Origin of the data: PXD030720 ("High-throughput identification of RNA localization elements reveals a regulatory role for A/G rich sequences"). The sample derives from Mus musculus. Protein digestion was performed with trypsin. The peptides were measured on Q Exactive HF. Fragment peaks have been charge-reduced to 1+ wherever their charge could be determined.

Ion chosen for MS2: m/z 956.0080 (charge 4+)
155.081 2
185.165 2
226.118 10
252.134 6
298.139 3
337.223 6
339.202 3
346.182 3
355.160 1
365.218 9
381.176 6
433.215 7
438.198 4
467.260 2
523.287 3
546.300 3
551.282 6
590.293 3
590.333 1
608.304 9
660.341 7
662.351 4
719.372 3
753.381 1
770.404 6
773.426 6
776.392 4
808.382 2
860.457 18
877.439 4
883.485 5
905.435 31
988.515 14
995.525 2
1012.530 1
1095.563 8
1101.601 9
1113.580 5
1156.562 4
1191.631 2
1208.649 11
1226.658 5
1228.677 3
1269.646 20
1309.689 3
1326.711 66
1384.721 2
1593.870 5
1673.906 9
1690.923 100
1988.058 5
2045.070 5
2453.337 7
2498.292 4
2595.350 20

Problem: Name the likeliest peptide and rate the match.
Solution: VLDLSGNALETLPPGEGLGPAEPPGLPQLQSLNLSGNR
Est. probability: 99%

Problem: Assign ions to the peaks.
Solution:
  346.182 y(3)
  433.215 y(4)
  546.300 y(5)
  660.341 y(6)
  773.426 y(7)
  860.457 y(8)
  988.515 y(9)
  1101.601 y(10)
  1326.711 y(12)
  1593.870 y(15)
  1690.923 y(16)
  1988.058 y(19)
  2045.070 y(20)
  2498.292 y(25)
  2595.350 y(26)
  770.404 b(8)
  883.485 b(9)
  1012.530 b(10)
  1113.580 b(11)
  1226.658 b(12)
  1309.689 y(12)-NH3
  1673.906 y(16)-NH3
  753.381 b(8)-NH3
  1095.563 b(11)-H2O
  1208.649 b(12)-H2O
  185.165 a(2)
  155.081 internal-PG
  226.118 internal-PQ
  252.134 internal-PPG
  298.139 internal-PAE
  339.202 internal-LPQ
  355.160 internal-GPAE
  365.218 internal-LPPG
  381.176 internal-PPGE
  438.198 internal-PPGEG
  467.260 internal-PQLQ
  551.282 internal-PPGEGL
  590.333 internal-PPGLPQ

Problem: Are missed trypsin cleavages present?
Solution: The peptide contains none.

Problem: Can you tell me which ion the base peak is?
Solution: m/z 1690.923 is due to y(16), that is, the last 16 residues (PPGLPQLQSLNLSGNR), charge 1+.

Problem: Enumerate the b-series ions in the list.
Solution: b8, b9, b10, b11 and b12.